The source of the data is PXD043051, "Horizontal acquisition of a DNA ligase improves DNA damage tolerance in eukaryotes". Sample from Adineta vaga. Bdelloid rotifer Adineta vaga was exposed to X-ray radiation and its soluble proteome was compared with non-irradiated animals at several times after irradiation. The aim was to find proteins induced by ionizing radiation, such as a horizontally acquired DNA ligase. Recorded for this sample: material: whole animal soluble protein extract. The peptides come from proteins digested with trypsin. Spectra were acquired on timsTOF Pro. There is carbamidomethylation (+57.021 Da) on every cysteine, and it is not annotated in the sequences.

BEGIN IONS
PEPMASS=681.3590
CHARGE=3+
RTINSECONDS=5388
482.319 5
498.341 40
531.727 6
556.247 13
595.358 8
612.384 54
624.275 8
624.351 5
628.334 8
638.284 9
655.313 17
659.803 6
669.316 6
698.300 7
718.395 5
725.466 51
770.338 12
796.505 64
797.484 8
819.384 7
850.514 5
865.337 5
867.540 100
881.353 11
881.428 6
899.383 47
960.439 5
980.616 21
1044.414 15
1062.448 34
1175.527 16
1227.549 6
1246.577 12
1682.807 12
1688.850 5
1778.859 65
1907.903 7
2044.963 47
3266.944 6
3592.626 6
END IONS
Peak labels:
| m/z | ion |
|---|---|
| 498.341 | y(4) |
| 612.384 | y(5) |
| 725.466 | y(6) |
| 796.505 | y(7) |
| 867.540 | y(8) |
| 980.616 | y(9) |
| 556.247 | b(5) |
| 655.313 | b(6) |
| 770.338 | b(7) |
| 899.383 | b(8) |
| 1062.448 | b(9) |
| 1175.527 | b(10) |
| 1246.577 | b(11) |
| 595.358 | y(5)-NH3 |
| 850.514 | y(8)-NH3 |
| 638.284 | b(6)-NH3 |
Putative peptide: NNQAQVDEYLAALNPLLR (confident)
Modifications: none
Elemental formula: C89H144N26O29
Theoretical neutral mass: 2041.0593 Da
Explained intensity: 65%
Bonds covered: 10 of 17
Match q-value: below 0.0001
Neutral mass: 2041.055 Da
Residues whose order the peaks leave open: N1-Q5, P15-R18